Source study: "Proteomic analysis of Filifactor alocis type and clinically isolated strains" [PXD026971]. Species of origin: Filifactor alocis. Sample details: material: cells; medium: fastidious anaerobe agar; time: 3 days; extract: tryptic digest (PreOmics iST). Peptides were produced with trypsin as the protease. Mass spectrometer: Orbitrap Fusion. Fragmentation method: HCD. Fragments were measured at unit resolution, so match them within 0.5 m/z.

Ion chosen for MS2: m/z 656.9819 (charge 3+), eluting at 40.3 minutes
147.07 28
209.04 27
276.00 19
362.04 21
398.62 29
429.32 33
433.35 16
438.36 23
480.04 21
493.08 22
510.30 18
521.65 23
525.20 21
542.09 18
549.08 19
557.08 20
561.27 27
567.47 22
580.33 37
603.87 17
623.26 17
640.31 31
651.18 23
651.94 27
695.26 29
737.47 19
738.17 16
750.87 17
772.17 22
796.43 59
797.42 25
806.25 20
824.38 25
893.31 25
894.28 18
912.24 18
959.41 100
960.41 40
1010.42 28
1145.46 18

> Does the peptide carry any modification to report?
No, nothing to report.

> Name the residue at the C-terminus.
Lysine, symbol K.

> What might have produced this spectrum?
HALEDGNSSVYTDASFKK (99%)

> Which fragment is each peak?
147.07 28 y1
209.04 27 b2
276.00 19 ?
362.04 21 ?
398.62 29 y7²⁺
429.32 33 ?
433.35 16 ?
438.36 23 ?
480.04 21 ?
493.08 22 ?
510.30 18 ?
521.65 23 ?
525.20 21 ?
542.09 18 ?
549.08 19 ?
557.08 20 ?
561.27 27 ?
567.47 22 ?
580.33 37 y5
603.87 17 ?
623.26 17 b6
640.31 31 ?
651.18 23 parent-H2O³⁺
651.94 27 ?
695.26 29 y6 or b13²⁺
737.47 19 ?
738.17 16 ?
750.87 17 y14-H2O²⁺
772.17 22 ?
796.43 59 y7
797.42 25 y7+i
806.25 20 b8-H2O
824.38 25 b8 or y15²⁺
893.31 25 b9-H2O
894.28 18 ?
912.24 18 b17²⁺
959.41 100 y8
960.41 40 y8+i
1010.42 28 b10
1145.46 18 y10

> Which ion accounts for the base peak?
m/z 959.41 is assigned as y8, that is, the last 8 residues (YTDASFKK), charge 1+.

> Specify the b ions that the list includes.
b2, b6, b10 and b17.